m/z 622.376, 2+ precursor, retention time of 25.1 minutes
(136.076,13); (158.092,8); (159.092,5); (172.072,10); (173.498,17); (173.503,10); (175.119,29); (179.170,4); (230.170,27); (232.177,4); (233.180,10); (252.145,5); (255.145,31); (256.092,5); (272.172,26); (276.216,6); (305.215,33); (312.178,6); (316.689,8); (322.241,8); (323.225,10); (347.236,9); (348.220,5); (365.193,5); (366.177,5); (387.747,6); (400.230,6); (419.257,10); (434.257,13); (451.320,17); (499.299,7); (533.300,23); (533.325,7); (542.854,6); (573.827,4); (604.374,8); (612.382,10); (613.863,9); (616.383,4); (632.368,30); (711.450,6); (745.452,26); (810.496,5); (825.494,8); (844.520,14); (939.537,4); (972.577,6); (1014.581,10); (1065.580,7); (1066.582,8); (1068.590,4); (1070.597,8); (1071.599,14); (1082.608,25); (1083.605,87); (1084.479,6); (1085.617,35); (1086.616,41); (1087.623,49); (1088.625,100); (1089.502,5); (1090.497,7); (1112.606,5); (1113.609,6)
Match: [TMTpro]-NNVLVQPR, confident, 99%
Formula: C48[13C]7H95N15[15N]2O15
Backbone bonds with an ion: 7 of 7
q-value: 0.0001
Observed mass: 1242.737 Da
Stretches of unproven order: none
Ion assignments:
mz,ion
175.119,y1
272.172,y2
400.230,y3
499.299,y4
612.382,y5
711.450,y6
825.494,y7
419.257,b1
533.300,b2
632.368,b3
745.452,b4
844.520,b5
972.577,b6
158.092,y1-NH3
255.145,y2-NH3
604.374,a3
613.863,precursor-NH3++
305.215,whole tag

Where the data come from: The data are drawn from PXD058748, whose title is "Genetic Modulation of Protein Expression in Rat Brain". The sample comes from Rattus norvegicus. Experimental condition: material: whole brain. Proteins were subjected to digestion with trypsin. Note that the data were acquired on Orbitrap Fusion with HCD fragmentation.